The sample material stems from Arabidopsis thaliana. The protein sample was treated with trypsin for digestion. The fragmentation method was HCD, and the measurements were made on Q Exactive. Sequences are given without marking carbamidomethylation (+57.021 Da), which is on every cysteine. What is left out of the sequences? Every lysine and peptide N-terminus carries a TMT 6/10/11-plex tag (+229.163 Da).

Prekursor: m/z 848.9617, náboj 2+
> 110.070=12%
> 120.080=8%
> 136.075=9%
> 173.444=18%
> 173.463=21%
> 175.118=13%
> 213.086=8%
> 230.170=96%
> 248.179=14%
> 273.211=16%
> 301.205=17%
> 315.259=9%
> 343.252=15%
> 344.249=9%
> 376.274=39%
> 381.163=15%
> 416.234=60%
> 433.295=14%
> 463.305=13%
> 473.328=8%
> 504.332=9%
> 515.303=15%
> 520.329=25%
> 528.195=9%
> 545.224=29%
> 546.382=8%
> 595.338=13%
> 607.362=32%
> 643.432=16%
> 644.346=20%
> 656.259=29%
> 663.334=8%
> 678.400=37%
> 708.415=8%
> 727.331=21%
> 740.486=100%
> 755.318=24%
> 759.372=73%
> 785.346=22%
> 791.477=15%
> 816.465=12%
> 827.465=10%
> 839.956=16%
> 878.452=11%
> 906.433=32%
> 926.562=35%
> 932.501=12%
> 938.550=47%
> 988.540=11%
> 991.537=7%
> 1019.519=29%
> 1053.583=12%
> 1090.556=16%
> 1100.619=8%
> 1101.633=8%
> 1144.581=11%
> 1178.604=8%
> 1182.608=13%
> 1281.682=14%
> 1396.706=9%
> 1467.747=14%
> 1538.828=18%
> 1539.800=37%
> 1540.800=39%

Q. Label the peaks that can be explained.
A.
m/z 376.274: y1 +K
m/z 463.305: y2 +S
m/z 520.329: y3 +G
m/z 607.362: y4 +S
m/z 678.400: y5 +A
m/z 791.477: y6 +L
m/z 938.550: y7 +F
m/z 1053.583: y8 +D
m/z 1182.608: y9 +E
m/z 1281.682: y10 +V
m/z 1396.706: y11 +D
m/z 301.205: b1 +A
m/z 416.234: b2 +D
m/z 515.303: b3 +V
m/z 644.346: b4 +E
m/z 759.372: b5 +D
m/z 906.433: b6 +F
m/z 1019.519: b7 +L
m/z 1090.556: b8 +A
m/z 273.211: a1
m/z 839.956: precursor-H2O++
m/z 120.080: imm. F
m/z 230.170: intact tag

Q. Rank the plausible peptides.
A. ADVEDFLASGSK, probability 99%